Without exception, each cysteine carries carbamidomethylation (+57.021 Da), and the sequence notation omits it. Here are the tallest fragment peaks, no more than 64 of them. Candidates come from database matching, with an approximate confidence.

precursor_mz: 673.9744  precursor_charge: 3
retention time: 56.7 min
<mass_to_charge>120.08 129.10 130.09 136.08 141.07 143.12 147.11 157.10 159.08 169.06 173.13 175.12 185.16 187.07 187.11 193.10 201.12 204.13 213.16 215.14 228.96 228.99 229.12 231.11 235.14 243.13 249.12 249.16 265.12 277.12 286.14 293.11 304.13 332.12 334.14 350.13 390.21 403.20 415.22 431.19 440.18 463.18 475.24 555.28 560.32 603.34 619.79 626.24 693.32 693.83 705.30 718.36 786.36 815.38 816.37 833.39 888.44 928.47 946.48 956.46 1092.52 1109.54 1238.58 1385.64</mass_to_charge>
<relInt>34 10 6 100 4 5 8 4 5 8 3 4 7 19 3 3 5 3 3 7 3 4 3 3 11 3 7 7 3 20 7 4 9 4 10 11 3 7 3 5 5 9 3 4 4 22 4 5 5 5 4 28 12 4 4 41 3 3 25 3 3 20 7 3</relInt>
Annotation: y1 at 147.11, y2 at 204.13, y3 at 390.21, y5 at 603.34, y6 at 718.36, y7 at 833.39, y8 at 946.48, y9 at 1109.54, y9^2 at 555.28, y10 at 1238.58, y10^2 at 619.79, y11 at 1385.64, y11^2 at 693.32, y13^2 at 786.36, b2 at 187.07, b3 at 350.13, y1-18 at 129.10, y1-17 at 130.09, y2-17 at 187.11, y7-18 at 815.38, y7-17 at 816.37, y8-18 at 928.47, y9-17 at 1092.52, b2-18 at 169.06, b3-18 at 332.12, b4-18 at 431.19, a2 at 159.08, internal-VG at 157.10, internal-ID-28 at 201.12, internal-ID at 229.12, internal-EF-28 at 249.12, internal-EY-28 at 265.12, internal-EF at 277.12, internal-VGE at 286.14, internal-EY at 293.11, internal-GEF at 334.14, internal-FEY at 440.18, internal-GEFE at 463.18, immonium F at 120.08, immonium Y at 136.08
Peptide: EGYVGEFEYIDDGRWGK, high
Mods: none | Formula: C92H126N22O30 | Calculated mass: 2018.9010 Da | Precursor error: +0.2 ppm | Matched intensity: 81% | Bonds covered: 13 of 16 | Precursor neutral mass: 2018.901 Da | Residues whose order the peaks leave open: E1-G2, G5-E6, G13-R14

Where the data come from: Enzymatic digestion was performed using trypsin. Run on Orbitrap Exploris 480, fragmented with HCD.